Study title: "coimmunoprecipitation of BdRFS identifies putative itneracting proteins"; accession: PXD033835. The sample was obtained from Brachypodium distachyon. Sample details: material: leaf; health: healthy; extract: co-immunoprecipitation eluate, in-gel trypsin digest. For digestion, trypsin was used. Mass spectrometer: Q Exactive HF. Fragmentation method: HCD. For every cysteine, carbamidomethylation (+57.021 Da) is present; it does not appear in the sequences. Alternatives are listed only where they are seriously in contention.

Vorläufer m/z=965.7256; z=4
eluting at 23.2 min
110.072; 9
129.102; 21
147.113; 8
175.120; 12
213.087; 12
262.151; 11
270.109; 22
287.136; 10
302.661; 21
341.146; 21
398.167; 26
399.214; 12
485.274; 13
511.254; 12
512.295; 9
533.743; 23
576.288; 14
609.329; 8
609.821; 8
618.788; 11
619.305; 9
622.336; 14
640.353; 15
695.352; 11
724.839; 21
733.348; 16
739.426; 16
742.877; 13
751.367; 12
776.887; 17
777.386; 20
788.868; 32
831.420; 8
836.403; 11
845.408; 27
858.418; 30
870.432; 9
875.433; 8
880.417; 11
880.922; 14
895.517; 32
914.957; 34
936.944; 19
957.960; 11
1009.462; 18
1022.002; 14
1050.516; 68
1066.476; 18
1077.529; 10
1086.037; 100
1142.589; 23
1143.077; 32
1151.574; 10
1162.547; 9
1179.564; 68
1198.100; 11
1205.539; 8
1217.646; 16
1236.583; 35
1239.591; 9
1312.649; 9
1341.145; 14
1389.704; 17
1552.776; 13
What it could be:
* GAEKVHEEEGIGPDQLAGDVLYYGDNHAGVVQLHSR: firm, 99%
Chemical formula: C167H255N49O57 | Monoisotopic mass: 3858.8561 Da | Share of listed intensity explained: 84% | Cleavages seen: 25 of 35 | Source protein: Thioredoxin domain-containing protein (LOC100830706, I1GUK1) | Location: 165-200 | Protein's organism: Brachypodium distachyon | Observed mass: 3858.873 Da
Peak identities:
110.072; 9 "H immonium"
129.102; 21 "?"
147.113; 8 "?"
175.120; 12 "y1"
213.087; 12 "internal PD"
262.151; 11 "y2"
270.109; 22 "internal GPD"
287.136; 10 "?"
302.661; 21 "b6-18^2"
341.146; 21 "internal PDQ"
398.167; 26 "internal GPDQ"
399.214; 12 "y3"
485.274; 13 "b5"
511.254; 12 "?"
512.295; 9 "y4"
533.743; 23 "b10^2"
576.288; 14 "?"
609.329; 8 "y11^2"
609.821; 8 "?"
618.788; 11 "b12^2"
619.305; 9 "?"
622.336; 14 "b6"
640.353; 15 "y5"
695.352; 11 "y13^2"
724.839; 21 "b14^2"
733.348; 16 "?"
739.426; 16 "y6"
742.877; 13 "?"
751.367; 12 "b7"
776.887; 17 "y14^2"
777.386; 20 "y14^2+i"
788.868; 32 "b15^2"
831.420; 8 "?"
836.403; 11 "b16-18^2"
845.408; 27 "b16^2"
858.418; 30 "y15^2"
870.432; 9 "?"
875.433; 8 "y24^3"
880.417; 11 "b8"
880.922; 14 "b17^2"
895.517; 32 "y8"
914.957; 34 "y16^2"
936.944; 19 "?"
957.960; 11 "b19-18^2"
1009.462; 18 "b9"
1022.002; 14 "y18^2"
1050.516; 68 "y19^2"
1066.476; 18 "b10"
1077.529; 10 "y20-17^2"
1086.037; 100 "y20^2"
1142.589; 23 "y21^2"
1143.077; 32 "?"
1151.574; 10 "a11"
1162.547; 9 "b11-17"
1179.564; 68 "b11"
1198.100; 11 "y22-17^2"
1205.539; 8 "?"
1217.646; 16 "y11"
1236.583; 35 "b12"
1239.591; 9 "?"
1312.649; 9 "y24^2"
1341.145; 14 "y25^2"
1389.704; 17 "y13"
1552.776; 13 "y14"